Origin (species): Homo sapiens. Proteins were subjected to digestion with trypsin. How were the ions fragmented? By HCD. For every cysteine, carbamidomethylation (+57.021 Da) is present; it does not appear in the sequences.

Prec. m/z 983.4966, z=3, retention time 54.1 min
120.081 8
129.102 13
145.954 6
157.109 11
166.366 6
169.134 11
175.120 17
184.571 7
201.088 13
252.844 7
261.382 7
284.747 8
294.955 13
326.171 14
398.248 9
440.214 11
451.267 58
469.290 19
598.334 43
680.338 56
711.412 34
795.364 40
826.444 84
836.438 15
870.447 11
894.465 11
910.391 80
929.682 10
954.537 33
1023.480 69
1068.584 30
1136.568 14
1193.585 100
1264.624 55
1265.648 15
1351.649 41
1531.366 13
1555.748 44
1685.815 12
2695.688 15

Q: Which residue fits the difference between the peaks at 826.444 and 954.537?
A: The gap is 128.093, which matches lysine (K), residue mass 128.095.

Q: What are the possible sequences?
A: RQLAELN[+0.9840]KNPVEGFSAGLIDDNDLYR
Probability: 99%

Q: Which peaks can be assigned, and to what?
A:
| m/z | ion |
|---|---|
| 1193.585 | y10 |
| 826.444 | b7 |
| 910.391 | y7 |
| 1023.480 | y8 |
| 451.267 | y3 |
| 680.338 | y5 |
| 1264.624 | y11 |
| 1555.748 | y14 |
| 598.334 | b5 |
| 1351.649 | y12 |
| 795.364 | y6 |
| 711.412 | b6 |
| 954.537 | b8 |
| 1068.584 | b9 |
| 469.290 | b4 |
| 175.120 | y1 |
| 1136.568 | y9 |
| 326.171 | int(PVE) |
| 201.088 | int(AE) |
| 440.214 | int(NPVE) |
| 157.109 | y1-H2O |
| 398.248 | b3 |
| 120.081 | imm(F) |

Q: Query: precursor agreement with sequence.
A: Error +0.1 ppm vs. calculated m/z 983.4965.

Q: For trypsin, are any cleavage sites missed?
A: 2 left uncut: after R1 and K8.